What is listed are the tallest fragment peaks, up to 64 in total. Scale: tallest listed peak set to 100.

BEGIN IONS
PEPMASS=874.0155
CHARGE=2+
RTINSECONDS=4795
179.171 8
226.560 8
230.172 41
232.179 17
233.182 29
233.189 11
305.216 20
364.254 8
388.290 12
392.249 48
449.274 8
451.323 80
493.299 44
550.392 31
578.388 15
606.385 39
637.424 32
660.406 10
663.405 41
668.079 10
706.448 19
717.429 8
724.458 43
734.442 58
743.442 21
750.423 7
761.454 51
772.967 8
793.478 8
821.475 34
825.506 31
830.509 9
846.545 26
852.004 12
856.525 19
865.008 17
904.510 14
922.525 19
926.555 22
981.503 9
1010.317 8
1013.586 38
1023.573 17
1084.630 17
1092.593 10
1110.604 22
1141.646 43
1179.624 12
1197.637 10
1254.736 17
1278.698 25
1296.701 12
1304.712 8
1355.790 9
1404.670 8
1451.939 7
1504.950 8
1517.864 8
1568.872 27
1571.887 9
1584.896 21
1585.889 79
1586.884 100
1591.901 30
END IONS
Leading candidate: (tmtpro)-STLGASTTSSVK(tmtpro) - firm, 99%
PTMs: a TMTpro tag on the N-terminus and a TMTpro tag on K12 | Error: +8.3 ppm | Matched intensity: 57% | Backbone bonds with an ion: 11 of 11 | From protein: 480-kDa ankyrinG (Ank3, W6PPR4) | Observed mass: 1746.016 Da | Order not shown by the fragments: none
Peaks accounted for: 305.216: intact tag, 364.254: a1, 392.249: b1, 451.323: y1, 493.299: b2, 550.392: y2, 578.388: a3, 606.385: b3, 637.424: y3, 663.405: b4, 706.448: y4-H2O, 724.458: y4, 734.442: b5, 793.478: a6, 821.475: b6, 825.506: y5, 865.008: p-H2O^2, 904.510: b7-H2O, 922.525: b7, 926.555: y6, 1013.586: y7, 1023.573: b8, 1084.630: y8, 1092.593: b9-H2O, 1110.604: b9, 1141.646: y9, 1179.624: b10-H2O, 1197.637: b10, 1254.736: y10, 1278.698: b11-H2O, 1296.701: b11, 1355.790: y11

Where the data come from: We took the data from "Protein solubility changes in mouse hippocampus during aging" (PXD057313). Species: Mus musculus. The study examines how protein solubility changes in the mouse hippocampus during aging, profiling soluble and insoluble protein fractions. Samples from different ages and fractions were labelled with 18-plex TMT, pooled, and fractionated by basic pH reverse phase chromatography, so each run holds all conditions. Sample details: run type: fraction series; material: hippocampus; fraction: 1. The proteins were cleaved with trypsin. Fragmentation by HCD; spectra measured on Orbitrap Exploris 480.